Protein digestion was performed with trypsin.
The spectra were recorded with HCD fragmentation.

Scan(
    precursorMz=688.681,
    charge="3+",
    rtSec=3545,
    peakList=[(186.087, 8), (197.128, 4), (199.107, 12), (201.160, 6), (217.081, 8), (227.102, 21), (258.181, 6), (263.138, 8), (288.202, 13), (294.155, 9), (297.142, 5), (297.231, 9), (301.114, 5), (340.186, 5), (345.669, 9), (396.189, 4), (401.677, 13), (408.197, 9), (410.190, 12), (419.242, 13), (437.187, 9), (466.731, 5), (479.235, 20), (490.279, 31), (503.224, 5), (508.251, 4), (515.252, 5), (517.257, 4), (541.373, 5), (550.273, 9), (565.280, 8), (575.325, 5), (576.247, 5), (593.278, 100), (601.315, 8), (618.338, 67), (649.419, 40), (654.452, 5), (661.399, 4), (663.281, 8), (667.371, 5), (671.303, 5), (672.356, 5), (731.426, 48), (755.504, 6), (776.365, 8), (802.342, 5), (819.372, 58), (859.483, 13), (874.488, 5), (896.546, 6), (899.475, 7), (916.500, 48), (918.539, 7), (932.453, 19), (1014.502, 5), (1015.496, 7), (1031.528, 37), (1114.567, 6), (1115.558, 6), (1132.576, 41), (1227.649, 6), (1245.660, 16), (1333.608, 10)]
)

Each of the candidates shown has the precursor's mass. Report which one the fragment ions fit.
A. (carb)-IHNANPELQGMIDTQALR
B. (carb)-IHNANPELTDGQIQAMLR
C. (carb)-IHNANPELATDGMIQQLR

B fits best. Matched fragment ions of the b and y series: 13 for A, 22 for B and 13 for C.

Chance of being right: 99%
Fragment ions:
288.202 y2
419.242 y3
490.279 y4
618.338 y5
731.426 y6
859.483 y7
916.500 y8
1031.528 y9
1132.576 y10
1245.660 y11
294.155 b2
408.197 b3
479.235 b4
593.278 b5
297.142 b5++
345.669 b6++
819.372 b7
410.190 b7++
932.453 b8
466.731 b8++
517.257 b9++
1333.608 b12
601.315 y5-NH3
899.475 y8-NH3
1014.502 y9-NH3
1114.567 y10-H2O
1115.558 y10-NH3
1227.649 y11-H2O
576.247 b5-NH3
802.342 b7-NH3
401.677 b7-NH3++
1015.496 b9-H2O
508.251 b9-H2O++
565.280 a5
186.087 int. NA
199.107 int. PE-CO
217.081 int. TD
227.102 int. PE
301.114 int. DGQ
340.186 int. PEL
437.187 int. HNAN